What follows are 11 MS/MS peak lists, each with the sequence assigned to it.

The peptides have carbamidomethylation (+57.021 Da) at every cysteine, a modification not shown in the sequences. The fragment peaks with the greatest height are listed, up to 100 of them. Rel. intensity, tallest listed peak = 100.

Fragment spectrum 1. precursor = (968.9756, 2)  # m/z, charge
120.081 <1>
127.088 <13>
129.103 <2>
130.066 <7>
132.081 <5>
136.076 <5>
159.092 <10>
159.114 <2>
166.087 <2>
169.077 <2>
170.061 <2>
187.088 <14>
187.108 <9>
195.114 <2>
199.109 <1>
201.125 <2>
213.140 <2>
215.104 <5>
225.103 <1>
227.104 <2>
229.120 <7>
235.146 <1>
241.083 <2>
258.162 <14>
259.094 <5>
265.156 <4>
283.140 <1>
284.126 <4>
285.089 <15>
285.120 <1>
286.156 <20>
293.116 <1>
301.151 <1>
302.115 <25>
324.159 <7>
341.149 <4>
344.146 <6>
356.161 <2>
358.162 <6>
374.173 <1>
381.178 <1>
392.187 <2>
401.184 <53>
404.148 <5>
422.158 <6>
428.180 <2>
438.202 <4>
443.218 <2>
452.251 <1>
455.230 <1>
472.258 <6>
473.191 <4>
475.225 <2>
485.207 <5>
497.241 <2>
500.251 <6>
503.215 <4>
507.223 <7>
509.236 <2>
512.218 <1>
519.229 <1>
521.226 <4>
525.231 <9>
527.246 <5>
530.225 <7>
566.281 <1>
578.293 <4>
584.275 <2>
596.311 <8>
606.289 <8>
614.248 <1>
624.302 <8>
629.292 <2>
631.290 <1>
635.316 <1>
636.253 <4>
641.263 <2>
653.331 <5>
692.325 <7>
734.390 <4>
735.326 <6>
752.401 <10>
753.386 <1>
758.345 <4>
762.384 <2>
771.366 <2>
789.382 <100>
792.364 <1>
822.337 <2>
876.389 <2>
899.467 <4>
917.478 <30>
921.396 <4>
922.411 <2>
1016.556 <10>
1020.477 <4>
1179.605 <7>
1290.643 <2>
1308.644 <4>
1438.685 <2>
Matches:
* VWDVEEYVKPPEGGSVF 0.99
Modifications: none
Calculated monoisotopic mass: 1935.9254 Da
Identified fragments:
m/z 166.087: y1
m/z 265.156: y2
m/z 692.325: y7
m/z 789.382: y8
m/z 917.478: y9
m/z 1016.556: y10
m/z 1179.605: y11
m/z 1308.644: y12
m/z 286.156: b2
m/z 401.184: b3
m/z 500.251: b4
m/z 629.292: b5
m/z 758.345: b6
m/z 921.396: b7
m/z 1020.477: b8
m/z 771.366: y8-H2O
m/z 899.467: y9-H2O
m/z 1290.643: y12-H2O
m/z 566.281: b9-NH3++
m/z 258.162: a2
m/z 472.258: a4
m/z 159.114: SV-CO internal
m/z 187.108: SV internal
m/z 195.114: PP internal
m/z 199.109: PE-CO internal
m/z 201.125: VE-CO internal
m/z 215.104: DV internal
m/z 227.104: PE internal
m/z 229.120: VE internal
m/z 241.083: EE-H2O internal
m/z 259.094: EE internal
m/z 284.126: PEG internal
m/z 293.116: EY internal
m/z 301.151: GGSV internal
m/z 302.115: WD internal
m/z 324.159: PPE internal
m/z 341.149: PEGG internal
m/z 344.146: DVE internal
m/z 358.162: VEE internal
m/z 374.173: EYV-H2O internal
m/z 381.178: PPEG internal
m/z 392.187: EYV internal
m/z 404.148: EEY-H2O internal
m/z 422.158: EEY internal
m/z 428.180: PEGGS internal
m/z 438.202: PPEGG internal
m/z 452.251: KPPE internal
m/z 473.191: DVEE internal
m/z 521.226: VEEY internal
m/z 525.231: PPEGGS internal
m/z 527.246: PEGGSV internal
m/z 530.225: WDVE internal
m/z 120.081: Imm-F
m/z 136.076: Imm-Y
m/z 159.092: Imm-W

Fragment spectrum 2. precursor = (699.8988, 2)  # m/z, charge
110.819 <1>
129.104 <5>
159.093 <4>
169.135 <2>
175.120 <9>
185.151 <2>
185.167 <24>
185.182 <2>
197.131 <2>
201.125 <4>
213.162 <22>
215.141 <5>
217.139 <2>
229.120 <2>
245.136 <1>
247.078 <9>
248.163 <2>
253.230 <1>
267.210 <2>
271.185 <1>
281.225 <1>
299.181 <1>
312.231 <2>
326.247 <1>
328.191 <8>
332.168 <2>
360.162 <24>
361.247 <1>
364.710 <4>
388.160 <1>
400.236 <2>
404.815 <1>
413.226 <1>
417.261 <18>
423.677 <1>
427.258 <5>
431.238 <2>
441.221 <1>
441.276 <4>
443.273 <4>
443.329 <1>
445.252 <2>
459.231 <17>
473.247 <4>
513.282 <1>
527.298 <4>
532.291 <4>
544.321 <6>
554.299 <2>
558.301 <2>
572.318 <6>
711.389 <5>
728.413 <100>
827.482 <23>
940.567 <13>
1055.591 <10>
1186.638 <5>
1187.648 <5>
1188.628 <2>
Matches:
* VLMDIVPVDNKR 0.99
Modifications: none
Calculated monoisotopic mass: 1397.7701 Da
Identified fragments:
m/z 175.120: y1
m/z 417.261: y3
m/z 532.291: y4
m/z 728.413: y6
m/z 364.710: y6++
m/z 827.482: y7
m/z 940.567: y8
m/z 1055.591: y9
m/z 1186.638: y10
m/z 213.162: b2
m/z 459.231: b4
m/z 572.318: b5
m/z 400.236: y3-NH3
m/z 711.389: y6-NH3
m/z 441.221: b4-H2O
m/z 185.167: a2
m/z 431.238: a4
m/z 544.321: a5
m/z 169.135: VP-CO internal
m/z 197.131: VP internal
m/z 201.125: DI-CO internal
m/z 217.139: LM-CO internal
m/z 229.120: DI internal
m/z 245.136: LM internal
m/z 247.078: MD internal
m/z 328.191: DIV internal
m/z 360.162: LMD internal
m/z 473.247: LMDI internal
m/z 554.299: PVDNK internal
m/z 1187.648: y10 iso1

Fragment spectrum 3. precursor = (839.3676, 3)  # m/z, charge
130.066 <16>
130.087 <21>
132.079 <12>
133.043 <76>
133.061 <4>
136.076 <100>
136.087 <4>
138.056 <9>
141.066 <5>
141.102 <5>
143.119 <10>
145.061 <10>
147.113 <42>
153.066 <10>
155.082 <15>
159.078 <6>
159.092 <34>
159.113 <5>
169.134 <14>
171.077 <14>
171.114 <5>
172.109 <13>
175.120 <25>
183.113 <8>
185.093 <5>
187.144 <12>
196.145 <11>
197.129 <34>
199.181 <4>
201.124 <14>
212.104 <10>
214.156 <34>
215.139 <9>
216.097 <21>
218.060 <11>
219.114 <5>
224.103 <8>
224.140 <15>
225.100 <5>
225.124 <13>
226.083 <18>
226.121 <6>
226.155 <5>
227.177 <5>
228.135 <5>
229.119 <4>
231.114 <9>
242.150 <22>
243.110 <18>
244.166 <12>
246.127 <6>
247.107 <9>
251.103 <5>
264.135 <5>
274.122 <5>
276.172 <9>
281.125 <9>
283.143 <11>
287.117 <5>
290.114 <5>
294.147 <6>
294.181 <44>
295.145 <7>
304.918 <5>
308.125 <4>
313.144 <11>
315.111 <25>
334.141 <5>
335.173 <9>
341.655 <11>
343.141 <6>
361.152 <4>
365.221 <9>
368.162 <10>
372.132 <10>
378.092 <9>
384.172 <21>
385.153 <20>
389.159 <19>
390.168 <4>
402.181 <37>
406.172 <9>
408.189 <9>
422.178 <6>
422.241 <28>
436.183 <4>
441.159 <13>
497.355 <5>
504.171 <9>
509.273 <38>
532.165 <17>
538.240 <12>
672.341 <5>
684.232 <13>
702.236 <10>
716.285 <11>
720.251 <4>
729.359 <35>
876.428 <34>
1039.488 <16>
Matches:
* QLCPGCGCSTLNQYFGYSGAFK at M+1 0.90
Modifications: only the fixed ones
Calculated monoisotopic mass: 2514.0766 Da
Identified fragments:
m/z 147.113: y1
m/z 294.181: y2
m/z 365.221: y3
m/z 183.113: y3++
m/z 422.241: y4
m/z 509.273: y5
m/z 672.341: y6
m/z 729.359: y7
m/z 876.428: y8
m/z 1039.488: y9
m/z 242.150: b2
m/z 402.181: b3
m/z 716.285: b6
m/z 130.087: y1-NH3
m/z 276.172: y2-H2O
m/z 224.140: b2-H2O
m/z 225.124: b2-NH3
m/z 384.172: b3-H2O
m/z 385.153: b3-NH3
m/z 538.240: b5-H2O
m/z 214.156: a2
m/z 145.061: SG internal
m/z 155.082: PG internal
m/z 187.144: TL-CO internal
m/z 197.129: TL-H2O internal
m/z 215.139: TL internal
m/z 216.097: SGA internal
m/z 218.060: GC internal
m/z 219.114: AF internal
m/z 228.135: LN internal
m/z 243.110: NQ internal
m/z 246.127: LC-CO internal
m/z 251.103: YS internal
m/z 274.122: LC internal
m/z 290.114: GYS-H2O internal
m/z 308.125: GYS internal
m/z 315.111: CPG internal
m/z 368.162: YFG internal
m/z 372.132: PGCG internal
m/z 378.092: CGC internal
m/z 406.172: NQY internal
m/z 532.165: PGCGC internal
m/z 133.043: Imm-C(cam)
m/z 136.076: Imm-Y

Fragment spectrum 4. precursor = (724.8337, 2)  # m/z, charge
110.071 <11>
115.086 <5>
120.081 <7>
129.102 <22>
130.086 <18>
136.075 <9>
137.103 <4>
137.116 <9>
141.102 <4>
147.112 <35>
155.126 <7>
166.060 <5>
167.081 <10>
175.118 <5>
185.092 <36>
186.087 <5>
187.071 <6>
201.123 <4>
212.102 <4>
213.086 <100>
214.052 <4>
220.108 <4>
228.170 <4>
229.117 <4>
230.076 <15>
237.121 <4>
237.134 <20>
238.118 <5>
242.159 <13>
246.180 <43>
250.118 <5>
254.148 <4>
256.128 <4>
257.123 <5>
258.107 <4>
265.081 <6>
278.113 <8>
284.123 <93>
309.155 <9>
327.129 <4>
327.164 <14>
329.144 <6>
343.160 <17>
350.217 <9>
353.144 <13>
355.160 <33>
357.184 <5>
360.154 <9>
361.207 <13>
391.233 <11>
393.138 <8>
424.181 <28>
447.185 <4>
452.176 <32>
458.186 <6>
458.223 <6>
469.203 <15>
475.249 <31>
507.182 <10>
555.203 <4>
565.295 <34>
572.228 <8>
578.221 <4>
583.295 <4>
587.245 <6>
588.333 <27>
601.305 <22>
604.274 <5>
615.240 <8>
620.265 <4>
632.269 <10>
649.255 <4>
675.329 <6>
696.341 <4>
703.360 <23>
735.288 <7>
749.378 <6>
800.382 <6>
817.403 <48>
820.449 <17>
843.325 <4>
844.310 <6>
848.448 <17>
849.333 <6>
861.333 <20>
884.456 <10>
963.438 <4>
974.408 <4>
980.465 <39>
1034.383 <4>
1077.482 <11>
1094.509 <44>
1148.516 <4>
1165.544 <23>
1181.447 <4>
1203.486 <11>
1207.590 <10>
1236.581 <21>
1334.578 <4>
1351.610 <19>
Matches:
* PDAANYNDINDVK 0.99
Modifications: none
Calculated monoisotopic mass: 1447.6579 Da
Identified fragments:
m/z 147.112: y1
m/z 246.180: y2
m/z 361.207: y3
m/z 475.249: y4
m/z 588.333: y5
m/z 703.360: y6
m/z 817.403: y7
m/z 980.465: y8
m/z 1094.509: y9
m/z 1165.544: y10
m/z 1236.581: y11
m/z 1351.610: y12
m/z 213.086: b2
m/z 284.123: b3
m/z 355.160: b4
m/z 469.203: b5
m/z 632.269: b6
m/z 861.333: b8
m/z 1203.486: b11
m/z 129.102: y1-H2O
m/z 130.086: y1-NH3
m/z 228.170: y2-H2O
m/z 458.223: y4-NH3
m/z 800.382: y7-NH3
m/z 963.438: y8-NH3
m/z 1077.482: y9-NH3
m/z 1148.516: y10-NH3
m/z 1334.578: y12-NH3
m/z 452.176: b5-NH3
m/z 615.240: b6-NH3
m/z 843.325: b8-H2O
m/z 844.310: b8-NH3
m/z 185.092: a2
m/z 256.128: a3
m/z 327.164: a4
m/z 604.274: a6
m/z 186.087: AN internal
m/z 187.071: DA internal
m/z 201.123: DI-CO internal
m/z 229.117: DI internal
m/z 230.076: ND internal
m/z 250.118: NY-CO internal
m/z 257.123: AAN internal
m/z 258.107: DAA internal
m/z 278.113: NY internal
m/z 329.144: NDV internal
m/z 343.160: NDI internal
m/z 393.138: YND internal
m/z 458.186: DIND internal
m/z 507.182: NYND internal
m/z 136.075: Imm-Y

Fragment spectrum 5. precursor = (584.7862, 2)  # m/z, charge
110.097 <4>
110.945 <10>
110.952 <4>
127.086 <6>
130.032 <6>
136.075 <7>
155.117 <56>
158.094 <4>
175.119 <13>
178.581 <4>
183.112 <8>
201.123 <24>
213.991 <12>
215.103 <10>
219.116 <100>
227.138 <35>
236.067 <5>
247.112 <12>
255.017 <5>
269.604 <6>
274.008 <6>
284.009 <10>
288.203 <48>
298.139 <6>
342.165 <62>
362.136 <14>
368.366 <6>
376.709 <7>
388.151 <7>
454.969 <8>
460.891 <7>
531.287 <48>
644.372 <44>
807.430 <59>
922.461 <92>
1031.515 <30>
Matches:
* M[Oxidation]VDYLNELR 0.99
Modifications: oxidation on M1
Calculated monoisotopic mass: 1167.5594 Da
Identified fragments:
m/z 175.119: y1
m/z 288.203: y2
m/z 531.287: y4
m/z 644.372: y5
m/z 807.430: y6
m/z 922.461: y7
m/z 247.112: b2
m/z 362.136: b3
m/z 158.094: y1-NH3
m/z 183.112: b2-CH4SO
m/z 298.139: b3-CH4SO
m/z 219.116: a2
m/z 215.103: VD internal
m/z 136.075: Imm-Y

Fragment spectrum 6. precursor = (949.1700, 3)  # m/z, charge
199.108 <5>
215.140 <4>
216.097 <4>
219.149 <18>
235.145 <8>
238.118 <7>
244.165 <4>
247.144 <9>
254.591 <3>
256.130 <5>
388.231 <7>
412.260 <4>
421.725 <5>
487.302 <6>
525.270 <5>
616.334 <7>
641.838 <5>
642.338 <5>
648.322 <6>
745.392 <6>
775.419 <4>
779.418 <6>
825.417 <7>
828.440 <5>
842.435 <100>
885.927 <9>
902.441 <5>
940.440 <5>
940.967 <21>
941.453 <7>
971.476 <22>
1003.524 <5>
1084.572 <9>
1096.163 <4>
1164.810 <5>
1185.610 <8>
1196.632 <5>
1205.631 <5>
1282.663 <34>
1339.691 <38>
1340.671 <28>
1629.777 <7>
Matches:
* FVNTGFIKNPSTSLGPTLEPEEVVNR 0.90
Modifications: none
Calculated monoisotopic mass: 2844.4658 Da
Identified fragments:
m/z 388.231: y3
m/z 487.302: y4
m/z 616.334: y5
m/z 745.392: y6
m/z 842.435: y7
m/z 421.725: y7++
m/z 971.476: y8
m/z 1084.572: y9
m/z 1185.610: y10
m/z 1282.663: y11
m/z 641.838: y11++
m/z 1339.691: y12
m/z 247.144: b2
m/z 779.418: b7
m/z 1205.631: b11
m/z 825.417: y7-NH3
m/z 648.322: b6-H2O
m/z 1003.524: b9-H2O
m/z 219.149: a2
m/z 199.108: PT internal
m/z 215.140: TL internal
m/z 216.097: NT internal
m/z 238.118: GPT-H2O internal
m/z 256.130: GPT internal
m/z 642.338: y11++ iso1

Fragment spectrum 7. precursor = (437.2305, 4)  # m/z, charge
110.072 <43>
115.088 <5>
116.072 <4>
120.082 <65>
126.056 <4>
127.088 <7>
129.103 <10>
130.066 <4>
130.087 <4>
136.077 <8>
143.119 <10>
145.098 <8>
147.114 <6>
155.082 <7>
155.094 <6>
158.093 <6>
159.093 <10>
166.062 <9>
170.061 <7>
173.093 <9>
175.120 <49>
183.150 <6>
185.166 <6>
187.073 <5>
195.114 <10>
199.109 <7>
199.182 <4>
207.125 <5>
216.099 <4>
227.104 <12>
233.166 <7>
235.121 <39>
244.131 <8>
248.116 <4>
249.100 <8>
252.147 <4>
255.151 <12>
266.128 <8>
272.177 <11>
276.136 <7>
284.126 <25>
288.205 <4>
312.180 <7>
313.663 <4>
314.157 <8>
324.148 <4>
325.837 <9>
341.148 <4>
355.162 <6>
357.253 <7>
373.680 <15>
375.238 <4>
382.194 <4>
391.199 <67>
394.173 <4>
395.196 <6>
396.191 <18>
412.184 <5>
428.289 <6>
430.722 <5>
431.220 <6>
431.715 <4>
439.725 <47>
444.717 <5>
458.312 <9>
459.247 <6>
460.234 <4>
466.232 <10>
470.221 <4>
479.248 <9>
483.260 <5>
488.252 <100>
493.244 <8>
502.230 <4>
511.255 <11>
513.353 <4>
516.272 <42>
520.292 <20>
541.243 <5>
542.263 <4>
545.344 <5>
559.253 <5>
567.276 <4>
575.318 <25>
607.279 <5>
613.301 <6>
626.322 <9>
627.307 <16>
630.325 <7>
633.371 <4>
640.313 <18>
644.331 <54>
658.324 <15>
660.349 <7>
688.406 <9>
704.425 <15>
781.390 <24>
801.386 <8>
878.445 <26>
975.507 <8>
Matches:
* VGPEGAFLPPHQGFHR 0.99
Modifications: none
Calculated monoisotopic mass: 1744.8798 Da
Identified fragments:
m/z 175.120: y1
m/z 312.180: y2
m/z 459.247: y3
m/z 516.272: y4
m/z 644.331: y5
m/z 781.390: y6
m/z 391.199: y6++
m/z 878.445: y7
m/z 439.725: y7++
m/z 488.252: y8++
m/z 325.837: y8+++
m/z 511.255: b6
m/z 658.324: b7
m/z 158.093: y1-NH3
m/z 627.307: y5-NH3
m/z 314.157: y5-NH3++
m/z 493.244: b6-H2O
m/z 640.313: b7-H2O
m/z 129.103: a2
m/z 483.260: a6
m/z 630.325: a7
m/z 127.088: GP-CO internal
m/z 155.082: GP internal
m/z 187.073: EG internal
m/z 195.114: PP internal
m/z 199.109: PE-CO internal
m/z 207.125: PH-CO internal
m/z 227.104: PE internal
m/z 235.121: PH internal
m/z 266.128: HQ internal
m/z 276.136: GAF internal
m/z 284.126: GPE internal
m/z 341.148: GPEG internal
m/z 355.162: PEGA internal
m/z 460.234: PPHQ internal
m/z 470.221: HQGF internal
m/z 502.230: PEGAF internal
m/z 110.072: Imm-H
m/z 120.082: Imm-F

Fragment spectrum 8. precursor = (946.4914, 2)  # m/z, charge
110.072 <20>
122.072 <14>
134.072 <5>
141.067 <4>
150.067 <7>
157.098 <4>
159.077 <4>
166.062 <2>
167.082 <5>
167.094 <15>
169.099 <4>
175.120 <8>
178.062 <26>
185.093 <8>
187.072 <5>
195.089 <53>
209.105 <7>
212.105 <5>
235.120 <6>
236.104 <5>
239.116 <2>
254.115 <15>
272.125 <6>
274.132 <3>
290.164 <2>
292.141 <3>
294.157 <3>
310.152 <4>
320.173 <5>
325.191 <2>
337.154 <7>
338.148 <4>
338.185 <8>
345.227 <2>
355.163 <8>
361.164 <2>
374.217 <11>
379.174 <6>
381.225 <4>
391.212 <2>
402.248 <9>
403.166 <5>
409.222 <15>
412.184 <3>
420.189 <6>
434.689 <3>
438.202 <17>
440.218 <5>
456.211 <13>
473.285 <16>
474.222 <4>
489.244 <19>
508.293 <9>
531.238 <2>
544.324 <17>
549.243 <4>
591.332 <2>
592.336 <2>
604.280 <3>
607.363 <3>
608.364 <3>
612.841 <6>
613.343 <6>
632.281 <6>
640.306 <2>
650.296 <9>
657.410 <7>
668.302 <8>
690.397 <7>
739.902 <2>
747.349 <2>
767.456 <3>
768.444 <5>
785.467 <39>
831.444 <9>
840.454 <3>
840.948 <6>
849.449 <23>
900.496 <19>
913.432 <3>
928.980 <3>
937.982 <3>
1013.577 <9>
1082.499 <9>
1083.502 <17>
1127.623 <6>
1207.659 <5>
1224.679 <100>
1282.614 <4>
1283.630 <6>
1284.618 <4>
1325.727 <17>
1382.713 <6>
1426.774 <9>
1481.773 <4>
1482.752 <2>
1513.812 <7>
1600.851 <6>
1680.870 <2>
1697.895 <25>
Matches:
* GHPSSTTPNLDQLAAGGLR 0.99
Modifications: none
Calculated monoisotopic mass: 1890.9548 Da
Identified fragments:
m/z 175.120: y1
m/z 345.227: y3
m/z 402.248: y4
m/z 473.285: y5
m/z 544.324: y6
m/z 657.410: y7
m/z 785.467: y8
m/z 900.496: y9
m/z 1013.577: y10
m/z 1127.623: y11
m/z 1224.679: y12
m/z 612.841: y12++
m/z 1325.727: y13
m/z 1426.774: y14
m/z 1513.812: y15
m/z 1600.851: y16
m/z 1697.895: y17
m/z 849.449: y17++
m/z 195.089: b2
m/z 292.141: b3
m/z 379.174: b4
m/z 668.302: b7
m/z 768.444: y8-NH3
m/z 1207.659: y12-NH3
m/z 1680.870: y17-NH3
m/z 274.132: b3-H2O
m/z 361.164: b4-H2O
m/z 549.243: b6-H2O
m/z 650.296: b7-H2O
m/z 747.349: b8-H2O
m/z 167.094: a2
m/z 640.306: a7
m/z 937.982: precursor-NH3++
m/z 157.098: PS-CO internal
m/z 167.082: PS-H2O internal
m/z 185.093: PS internal
m/z 212.105: PN internal
m/z 235.120: HP internal
m/z 254.115: PSS-H2O internal
m/z 272.125: PSS internal
m/z 325.191: PNL internal
m/z 440.218: PNLD internal
m/z 474.222: PSSTT internal
m/z 110.072: Imm-H
m/z 613.343: y12++ iso1

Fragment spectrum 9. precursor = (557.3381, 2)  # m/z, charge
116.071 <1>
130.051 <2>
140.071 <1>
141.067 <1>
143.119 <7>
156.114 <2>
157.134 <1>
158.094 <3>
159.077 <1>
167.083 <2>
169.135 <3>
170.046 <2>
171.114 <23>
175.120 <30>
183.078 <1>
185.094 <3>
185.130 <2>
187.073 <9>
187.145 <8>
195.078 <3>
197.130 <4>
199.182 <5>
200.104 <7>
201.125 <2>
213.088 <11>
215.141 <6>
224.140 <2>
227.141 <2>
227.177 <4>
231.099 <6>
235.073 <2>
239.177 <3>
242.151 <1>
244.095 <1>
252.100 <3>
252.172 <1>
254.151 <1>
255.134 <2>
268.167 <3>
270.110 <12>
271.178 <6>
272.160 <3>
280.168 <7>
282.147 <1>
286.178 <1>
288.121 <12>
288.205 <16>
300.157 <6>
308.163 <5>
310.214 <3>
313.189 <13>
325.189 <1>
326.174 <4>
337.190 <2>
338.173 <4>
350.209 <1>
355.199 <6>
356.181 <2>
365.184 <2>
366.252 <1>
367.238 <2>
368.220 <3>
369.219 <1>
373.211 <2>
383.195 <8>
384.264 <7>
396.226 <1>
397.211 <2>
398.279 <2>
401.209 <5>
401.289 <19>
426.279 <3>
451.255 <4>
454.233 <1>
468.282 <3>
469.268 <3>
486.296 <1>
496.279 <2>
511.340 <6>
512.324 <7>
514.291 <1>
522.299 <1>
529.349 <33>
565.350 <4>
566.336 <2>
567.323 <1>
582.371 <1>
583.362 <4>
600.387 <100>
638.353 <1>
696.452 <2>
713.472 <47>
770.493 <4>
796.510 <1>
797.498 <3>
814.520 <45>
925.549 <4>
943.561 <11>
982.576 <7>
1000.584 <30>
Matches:
* LGETLAQLIR 0.99
Modifications: none
Calculated monoisotopic mass: 1112.6554 Da
Identified fragments:
m/z 175.120: y1
m/z 288.205: y2
m/z 401.289: y3
m/z 529.349: y4
m/z 600.387: y5
m/z 713.472: y6
m/z 814.520: y7
m/z 943.561: y8
m/z 1000.584: y9
m/z 171.114: b2
m/z 300.157: b3
m/z 401.209: b4
m/z 514.291: b5
m/z 158.094: y1-NH3
m/z 271.178: y2-NH3
m/z 384.264: y3-NH3
m/z 511.340: y4-H2O
m/z 512.324: y4-NH3
m/z 583.362: y5-NH3
m/z 796.510: y7-H2O
m/z 797.498: y7-NH3
m/z 925.549: y8-H2O
m/z 982.576: y9-H2O
m/z 282.147: b3-H2O
m/z 383.195: b4-H2O
m/z 496.279: b5-H2O
m/z 567.323: b6-H2O
m/z 143.119: a2
m/z 272.160: a3
m/z 373.211: a4
m/z 486.296: a5
m/z 157.134: LA-CO internal
m/z 159.077: GE-CO internal
m/z 185.130: LA internal
m/z 187.073: GE internal
m/z 187.145: TL-CO internal
m/z 197.130: TL-H2O internal
m/z 199.182: LI-CO internal
m/z 200.104: AQ internal
m/z 213.088: ET-H2O internal
m/z 215.141: TL internal
m/z 227.177: LI internal
m/z 231.099: ET internal
m/z 242.151: QL internal
m/z 268.167: TLA-H2O internal
m/z 270.110: GET-H2O internal
m/z 286.178: TLA internal
m/z 288.121: GET internal
m/z 313.189: LAQ internal

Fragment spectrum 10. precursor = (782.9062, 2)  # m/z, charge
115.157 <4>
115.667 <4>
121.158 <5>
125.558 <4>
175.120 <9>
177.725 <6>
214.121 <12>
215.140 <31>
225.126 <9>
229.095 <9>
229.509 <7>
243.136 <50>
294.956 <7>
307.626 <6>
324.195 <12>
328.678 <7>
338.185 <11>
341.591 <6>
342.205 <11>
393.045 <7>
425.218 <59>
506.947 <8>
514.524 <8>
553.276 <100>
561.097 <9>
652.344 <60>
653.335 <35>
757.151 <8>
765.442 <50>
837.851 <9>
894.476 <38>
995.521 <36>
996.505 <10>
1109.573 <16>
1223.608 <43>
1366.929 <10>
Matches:
* ELVNNTELVQSYR 0.99
Modifications: none
Calculated monoisotopic mass: 1563.7893 Da
Identified fragments:
m/z 175.120: y1
m/z 338.185: y2
m/z 425.218: y3
m/z 553.276: y4
m/z 652.344: y5
m/z 894.476: y7
m/z 995.521: y8
m/z 1109.573: y9
m/z 1223.608: y10
m/z 243.136: b2
m/z 342.205: b3
m/z 225.126: b2-H2O
m/z 324.195: b3-H2O
m/z 653.335: b6-H2O
m/z 215.140: a2
m/z 214.121: VN internal
m/z 229.095: NN internal

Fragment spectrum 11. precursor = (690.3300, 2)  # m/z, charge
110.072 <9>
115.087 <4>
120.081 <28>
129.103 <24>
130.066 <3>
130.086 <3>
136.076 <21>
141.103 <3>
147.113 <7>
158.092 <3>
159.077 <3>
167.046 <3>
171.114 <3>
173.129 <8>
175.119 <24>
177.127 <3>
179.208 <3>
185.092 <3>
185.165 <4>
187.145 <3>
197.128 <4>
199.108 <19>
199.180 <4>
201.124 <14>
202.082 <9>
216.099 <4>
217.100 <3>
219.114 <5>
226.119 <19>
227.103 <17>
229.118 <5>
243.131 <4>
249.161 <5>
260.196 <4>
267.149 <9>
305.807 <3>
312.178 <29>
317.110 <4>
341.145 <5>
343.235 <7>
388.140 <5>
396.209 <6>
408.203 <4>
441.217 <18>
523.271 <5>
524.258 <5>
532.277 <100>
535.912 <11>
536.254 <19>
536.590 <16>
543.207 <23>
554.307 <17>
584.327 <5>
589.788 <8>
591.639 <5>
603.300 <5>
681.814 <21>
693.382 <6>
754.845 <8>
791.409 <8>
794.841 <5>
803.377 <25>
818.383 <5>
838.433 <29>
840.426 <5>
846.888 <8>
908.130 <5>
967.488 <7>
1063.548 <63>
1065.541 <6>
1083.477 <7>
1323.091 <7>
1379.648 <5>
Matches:
* NSDPQFHLEHR 0.99
Modifications: none
Calculated monoisotopic mass: 1378.6378 Da
Identified fragments:
m/z 175.119: y1
m/z 312.178: y2
m/z 441.217: y3
m/z 554.307: y4
m/z 838.433: y6
m/z 1063.548: y8
m/z 532.277: y8++
m/z 589.788: y9++
m/z 202.082: b2
m/z 317.110: b3
m/z 158.092: y1-NH3
m/z 523.271: y8-H2O++
m/z 681.814: precursor-NH3++
m/z 1379.648: precursor
m/z 226.119: PQ internal
m/z 341.145: DPQ internal
m/z 110.072: Imm-H
m/z 120.081: Imm-F

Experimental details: The sample derives from Homo sapiens. Fragmentation mode: HCD.